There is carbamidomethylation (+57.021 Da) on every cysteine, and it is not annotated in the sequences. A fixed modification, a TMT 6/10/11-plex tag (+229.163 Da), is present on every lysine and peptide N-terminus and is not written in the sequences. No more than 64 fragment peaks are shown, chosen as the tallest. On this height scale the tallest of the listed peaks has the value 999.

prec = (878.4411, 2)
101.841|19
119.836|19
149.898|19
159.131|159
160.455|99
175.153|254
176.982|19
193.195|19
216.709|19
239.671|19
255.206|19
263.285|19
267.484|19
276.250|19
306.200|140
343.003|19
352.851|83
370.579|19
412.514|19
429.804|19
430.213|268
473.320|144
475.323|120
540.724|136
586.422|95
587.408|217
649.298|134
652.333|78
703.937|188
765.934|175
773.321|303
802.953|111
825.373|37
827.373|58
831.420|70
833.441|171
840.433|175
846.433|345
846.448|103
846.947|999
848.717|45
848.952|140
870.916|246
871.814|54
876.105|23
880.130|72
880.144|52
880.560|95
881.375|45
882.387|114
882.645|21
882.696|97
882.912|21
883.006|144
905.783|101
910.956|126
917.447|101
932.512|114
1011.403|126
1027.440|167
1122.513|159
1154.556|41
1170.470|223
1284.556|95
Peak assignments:
* 473.320 = y2
* 586.422 = y3
* 932.512 = y6
* 652.333 = b3
* 1170.470 = b8
* 831.420 = b6-CH4SO
* 846.448 = prec-CH4SO++
Hits: {"FM[+15.9949]QGDACDLPK": "90%"}
Formula: C70[13C]8H124N16[15N]2O23S2
Monoisotopic mass: 1754.8737 Da
Matched intensity: 11%
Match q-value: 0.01
Precursor neutral mass: 1754.868 Da
Residues the ladder does not order: F1-Q3, G4-D5, A6-D8, P10-K11

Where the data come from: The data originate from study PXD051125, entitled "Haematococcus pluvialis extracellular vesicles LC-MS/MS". Experimental condition: organism: Haematococcus pluvialis; material: extracellular vesicles from culture medium; treatment: high light (350 µmol/m2/s) and sodium acetate (45 mM) stress; extract: exosome protein extraction kit, tryptic peptides; method: TMT labelling, HPLC fractionation, LC-MS/MS. The proteins had been digested by trypsin.